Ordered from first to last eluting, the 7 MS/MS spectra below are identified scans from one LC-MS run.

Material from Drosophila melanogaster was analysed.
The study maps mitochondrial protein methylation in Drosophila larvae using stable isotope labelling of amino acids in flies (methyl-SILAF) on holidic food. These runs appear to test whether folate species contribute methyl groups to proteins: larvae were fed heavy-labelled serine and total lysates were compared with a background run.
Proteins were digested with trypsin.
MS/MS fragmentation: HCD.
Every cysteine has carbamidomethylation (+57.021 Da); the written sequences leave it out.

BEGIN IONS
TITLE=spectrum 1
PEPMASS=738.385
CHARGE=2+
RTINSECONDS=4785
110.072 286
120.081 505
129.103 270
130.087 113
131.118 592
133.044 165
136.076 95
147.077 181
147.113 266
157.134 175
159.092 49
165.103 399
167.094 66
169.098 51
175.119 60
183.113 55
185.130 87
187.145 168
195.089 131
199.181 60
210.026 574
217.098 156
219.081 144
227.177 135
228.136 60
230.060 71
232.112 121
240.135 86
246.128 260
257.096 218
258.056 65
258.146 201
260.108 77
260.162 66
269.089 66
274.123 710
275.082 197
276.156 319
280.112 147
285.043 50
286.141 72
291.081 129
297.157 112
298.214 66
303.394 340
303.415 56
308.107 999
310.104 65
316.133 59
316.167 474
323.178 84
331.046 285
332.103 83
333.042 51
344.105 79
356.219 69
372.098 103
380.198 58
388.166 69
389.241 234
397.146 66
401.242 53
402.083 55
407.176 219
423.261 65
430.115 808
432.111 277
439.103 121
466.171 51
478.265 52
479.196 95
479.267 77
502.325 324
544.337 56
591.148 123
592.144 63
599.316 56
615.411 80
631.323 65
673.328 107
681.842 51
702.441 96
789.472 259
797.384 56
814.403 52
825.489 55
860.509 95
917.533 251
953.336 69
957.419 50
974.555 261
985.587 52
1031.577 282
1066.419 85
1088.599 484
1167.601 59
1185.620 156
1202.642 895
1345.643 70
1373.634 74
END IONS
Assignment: ICNGGGGASSILIEK (prob. 99%)
Intensity explained: 37%
Fragment annotation:
129.103 → y1-H2O
130.087 → y1-NH3
133.044 → C(cam) immonium
147.113 → y1
246.128 → a2
258.146 → y2-H2O
274.123 → b2
276.156 → y2
332.103 → internal CNG
356.219 → internal LIE
388.166 → b3
389.241 → y3
401.242 → internal SSIL
479.267 → y10-NH3 2+
502.325 → y4
615.411 → y5
673.328 → y14-NH3 2+
681.842 → y14 2+
702.441 → y6
789.472 → y7
860.509 → y8
917.533 → y9
957.419 → b11-NH3
974.555 → y10
1031.577 → y11
1088.599 → y12
1185.620 → y13-NH3
1202.642 → y13
1345.643 → y14-NH3

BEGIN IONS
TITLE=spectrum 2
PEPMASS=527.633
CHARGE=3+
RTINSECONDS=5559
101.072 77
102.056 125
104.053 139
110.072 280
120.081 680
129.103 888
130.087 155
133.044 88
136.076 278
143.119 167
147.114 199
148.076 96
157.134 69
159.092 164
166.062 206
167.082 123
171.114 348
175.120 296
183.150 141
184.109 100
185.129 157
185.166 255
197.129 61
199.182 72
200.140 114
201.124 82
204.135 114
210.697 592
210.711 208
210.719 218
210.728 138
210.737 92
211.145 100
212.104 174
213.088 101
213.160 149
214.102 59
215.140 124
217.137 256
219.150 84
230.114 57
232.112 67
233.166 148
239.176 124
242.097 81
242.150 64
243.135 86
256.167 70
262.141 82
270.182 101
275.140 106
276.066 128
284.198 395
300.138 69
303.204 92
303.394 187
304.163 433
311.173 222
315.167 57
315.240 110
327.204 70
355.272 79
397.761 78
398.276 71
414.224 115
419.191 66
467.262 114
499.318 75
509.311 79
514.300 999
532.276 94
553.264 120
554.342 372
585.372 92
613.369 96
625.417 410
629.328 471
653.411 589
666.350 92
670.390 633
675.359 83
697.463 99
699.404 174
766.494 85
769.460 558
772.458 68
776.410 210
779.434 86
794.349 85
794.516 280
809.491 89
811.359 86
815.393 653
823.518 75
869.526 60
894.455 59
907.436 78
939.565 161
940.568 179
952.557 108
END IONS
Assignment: GRIINVIGEPIDER (prob. 98%)
Intensity explained: 21%
Fragment annotation:
102.056 → E immonium
175.120 → y1
304.163 → y2
315.167 → y5 2+
419.191 → y3
532.276 → y4
554.342 → b5
625.417 → a6
629.328 → y5
653.411 → b6
766.494 → b7
815.393 → y7
823.518 → b8
952.557 → b9

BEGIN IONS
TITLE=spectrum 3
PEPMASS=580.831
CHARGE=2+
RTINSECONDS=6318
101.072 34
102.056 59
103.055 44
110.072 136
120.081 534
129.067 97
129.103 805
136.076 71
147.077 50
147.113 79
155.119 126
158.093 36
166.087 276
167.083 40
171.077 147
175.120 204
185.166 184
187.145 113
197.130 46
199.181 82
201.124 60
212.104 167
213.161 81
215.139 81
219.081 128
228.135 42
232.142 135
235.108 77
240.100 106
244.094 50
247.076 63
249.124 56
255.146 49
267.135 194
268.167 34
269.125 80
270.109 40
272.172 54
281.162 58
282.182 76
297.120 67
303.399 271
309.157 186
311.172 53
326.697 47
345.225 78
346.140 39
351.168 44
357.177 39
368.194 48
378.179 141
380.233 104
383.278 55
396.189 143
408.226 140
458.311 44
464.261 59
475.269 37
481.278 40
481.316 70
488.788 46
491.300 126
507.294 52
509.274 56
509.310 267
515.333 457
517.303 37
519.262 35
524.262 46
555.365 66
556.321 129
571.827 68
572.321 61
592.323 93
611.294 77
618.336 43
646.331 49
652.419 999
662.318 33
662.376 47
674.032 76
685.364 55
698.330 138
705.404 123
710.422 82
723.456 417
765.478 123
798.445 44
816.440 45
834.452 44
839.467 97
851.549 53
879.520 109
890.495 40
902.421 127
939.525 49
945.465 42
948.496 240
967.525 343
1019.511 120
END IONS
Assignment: [Formyl]-VGPNLHGLIGR (prob. 90%)
Intensity explained: 19%
Fragment annotation:
110.072 → H immonium
158.093 → y1-NH3
167.083 → b2-H2O
175.120 → y1
232.142 → y2
326.697 → y6 2+
345.225 → y3
368.194 → a4
378.179 → b4-H2O
396.189 → b4
458.311 → y4
481.278 → a5
488.788 → y9 2+
509.274 → b5
515.333 → y5
517.303 → y10 2+
571.827 → precursor-H2O 2+
572.321 → precursor-NH3 2+
618.336 → a6
646.331 → b6
765.478 → y7
816.440 → b8
879.520 → y8

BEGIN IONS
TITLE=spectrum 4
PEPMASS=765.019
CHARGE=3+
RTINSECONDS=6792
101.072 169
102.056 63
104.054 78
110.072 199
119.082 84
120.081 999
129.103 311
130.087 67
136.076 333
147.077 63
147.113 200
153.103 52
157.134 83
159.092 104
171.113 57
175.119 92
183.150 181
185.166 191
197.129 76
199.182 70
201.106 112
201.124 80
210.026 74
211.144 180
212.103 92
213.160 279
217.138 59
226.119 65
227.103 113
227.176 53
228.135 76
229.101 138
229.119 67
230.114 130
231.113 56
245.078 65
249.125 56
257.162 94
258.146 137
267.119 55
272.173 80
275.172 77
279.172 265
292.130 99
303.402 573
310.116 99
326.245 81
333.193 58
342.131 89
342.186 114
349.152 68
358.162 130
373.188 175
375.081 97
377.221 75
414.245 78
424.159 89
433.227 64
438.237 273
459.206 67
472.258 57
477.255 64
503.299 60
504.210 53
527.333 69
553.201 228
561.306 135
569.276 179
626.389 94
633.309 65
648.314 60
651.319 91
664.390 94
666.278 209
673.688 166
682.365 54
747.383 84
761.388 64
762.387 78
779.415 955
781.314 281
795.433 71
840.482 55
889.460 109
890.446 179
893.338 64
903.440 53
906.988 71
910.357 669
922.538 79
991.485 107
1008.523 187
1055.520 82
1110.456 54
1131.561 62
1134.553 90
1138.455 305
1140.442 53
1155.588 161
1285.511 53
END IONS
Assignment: N[Deamidated]GHNEIDEPMFTQPLMYQK (prob. 95%)
Intensity explained: 62%
Fragment annotation:
101.072 → Q immonium
102.056 → E immonium
104.054 → M immonium
110.072 → H immonium
120.081 → F immonium
129.103 → y1-H2O
130.087 → y1-NH3
136.076 → Y immonium
147.113 → y1
183.150 → internal PL-CO
201.106 → internal PM-CO
201.124 → internal ID-CO
211.144 → internal PL
212.103 → internal TQ-H2O
226.119 → internal QP
227.103 → internal EP
229.101 → internal PM
229.119 → internal ID
230.114 → internal TQ
231.113 → internal FT-H2O
245.078 → internal DE
249.125 → internal FT
257.162 → y2-H2O
258.146 → y2-NH3
275.172 → y2
292.130 → internal YQ
310.116 → b3
342.131 → internal DEP
342.186 → internal PLM
358.162 → internal EID
424.159 → b4
438.237 → y3
504.210 → b9 2+
553.201 → b5
569.276 → y4
633.309 → internal PLMYQ
682.365 → y5
762.387 → y6-NH3
779.415 → y6
781.314 → b7
890.446 → y7-NH3
893.338 → b8-NH3
910.357 → b8
1008.523 → y8
1110.456 → a10
1138.455 → b10
1155.588 → y9
1285.511 → b11

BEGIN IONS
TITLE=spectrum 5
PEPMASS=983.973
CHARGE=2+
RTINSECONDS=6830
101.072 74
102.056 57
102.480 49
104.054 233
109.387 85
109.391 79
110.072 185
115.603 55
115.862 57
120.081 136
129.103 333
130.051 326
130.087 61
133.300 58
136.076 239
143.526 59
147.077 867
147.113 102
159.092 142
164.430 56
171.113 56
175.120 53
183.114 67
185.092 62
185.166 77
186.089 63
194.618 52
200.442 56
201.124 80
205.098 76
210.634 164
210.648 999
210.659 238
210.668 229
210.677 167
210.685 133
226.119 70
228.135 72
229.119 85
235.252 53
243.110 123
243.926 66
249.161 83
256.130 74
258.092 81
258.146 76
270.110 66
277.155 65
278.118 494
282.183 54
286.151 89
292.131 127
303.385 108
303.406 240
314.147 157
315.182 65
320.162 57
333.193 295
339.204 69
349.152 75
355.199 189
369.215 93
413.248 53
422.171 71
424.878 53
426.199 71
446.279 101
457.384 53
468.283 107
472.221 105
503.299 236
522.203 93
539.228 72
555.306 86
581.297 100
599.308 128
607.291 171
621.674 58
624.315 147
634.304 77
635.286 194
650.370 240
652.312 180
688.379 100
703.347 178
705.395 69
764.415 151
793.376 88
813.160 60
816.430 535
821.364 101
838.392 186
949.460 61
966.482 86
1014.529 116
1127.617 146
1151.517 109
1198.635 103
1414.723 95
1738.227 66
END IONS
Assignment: IPSAVGYQPTLATDMGSMQ (prob. 98%)
Intensity explained: 31%
Fragment annotation:
101.072 → Q immonium
104.054 → M immonium
130.051 → y1-NH3
136.076 → Y immonium
147.077 → y1
228.135 → internal AVG
256.130 → internal PSA
258.146 → internal SAV
278.118 → y2
320.162 → internal VGY
349.152 → internal GYQ
355.199 → internal PSAV
369.215 → b4
422.171 → y4
468.283 → b5
599.308 → internal PTLATD
816.430 → b8
1014.529 → b10
1127.617 → b11
1151.517 → y11
1414.723 → b14

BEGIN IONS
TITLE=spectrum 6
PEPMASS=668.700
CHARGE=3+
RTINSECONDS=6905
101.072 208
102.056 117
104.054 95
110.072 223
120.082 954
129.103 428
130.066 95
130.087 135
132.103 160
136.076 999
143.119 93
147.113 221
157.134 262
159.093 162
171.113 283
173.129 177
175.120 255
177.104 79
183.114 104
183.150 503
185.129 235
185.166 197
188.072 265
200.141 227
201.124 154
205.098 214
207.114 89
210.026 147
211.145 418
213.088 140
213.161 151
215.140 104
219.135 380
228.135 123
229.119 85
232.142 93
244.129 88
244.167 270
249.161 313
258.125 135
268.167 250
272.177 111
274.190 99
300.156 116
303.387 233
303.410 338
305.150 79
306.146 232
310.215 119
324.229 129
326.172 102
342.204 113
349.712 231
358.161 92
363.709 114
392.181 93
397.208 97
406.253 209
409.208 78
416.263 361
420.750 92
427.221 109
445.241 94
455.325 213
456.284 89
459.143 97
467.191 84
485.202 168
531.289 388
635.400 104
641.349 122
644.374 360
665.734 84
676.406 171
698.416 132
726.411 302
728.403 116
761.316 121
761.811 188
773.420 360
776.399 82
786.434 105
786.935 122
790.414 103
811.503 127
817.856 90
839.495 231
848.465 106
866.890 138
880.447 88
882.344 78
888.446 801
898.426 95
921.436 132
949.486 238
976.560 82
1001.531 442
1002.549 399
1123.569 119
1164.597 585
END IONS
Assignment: KRAPCIIYIDEIDAIGR selected as M+1 (prob. 99%)
Intensity explained: 30%
Fragment annotation:
102.056 → E immonium
136.076 → Y immonium
175.120 → y1
232.142 → y2
300.156 → internal IDA
358.161 → internal IDE
363.709 → b6 2+
392.181 → internal YID
416.263 → y4
531.289 → y5
644.374 → y6
698.416 → a6
726.411 → b6
773.420 → y7
811.503 → a7
839.495 → b7
888.446 → y8
1001.531 → y9
1164.597 → y10

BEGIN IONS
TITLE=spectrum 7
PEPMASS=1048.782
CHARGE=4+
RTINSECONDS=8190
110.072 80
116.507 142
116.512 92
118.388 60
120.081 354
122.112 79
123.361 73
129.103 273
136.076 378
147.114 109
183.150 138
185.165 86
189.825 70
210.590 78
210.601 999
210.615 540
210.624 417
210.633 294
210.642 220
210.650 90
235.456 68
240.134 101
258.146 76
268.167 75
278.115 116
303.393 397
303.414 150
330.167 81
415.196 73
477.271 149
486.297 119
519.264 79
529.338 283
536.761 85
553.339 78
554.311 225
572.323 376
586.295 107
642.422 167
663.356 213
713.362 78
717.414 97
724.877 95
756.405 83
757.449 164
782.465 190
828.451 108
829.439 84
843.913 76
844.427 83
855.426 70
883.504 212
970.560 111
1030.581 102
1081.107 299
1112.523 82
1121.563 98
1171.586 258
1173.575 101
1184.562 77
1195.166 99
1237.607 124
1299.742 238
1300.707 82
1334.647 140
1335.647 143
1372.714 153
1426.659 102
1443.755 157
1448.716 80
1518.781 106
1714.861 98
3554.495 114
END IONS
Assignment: LADLMERDQVYLASLETLDNGKPYSM[Oxidation]SYNVDLPTAIK selected as M+2 (prob. 85%)
Intensity explained: 23%
Fragment annotation:
129.103 → y1-H2O
136.076 → Y immonium
147.114 → y1
477.271 → y9-NH3 2+
529.338 → y5
536.761 → b9 2+
586.295 → b10 2+
642.422 → y6
757.449 → y7
970.560 → y9
1121.563 → y20 2+
1171.586 → b10
1334.647 → b11
1335.647 → b11 isotope
1518.781 → b13
1714.861 → y15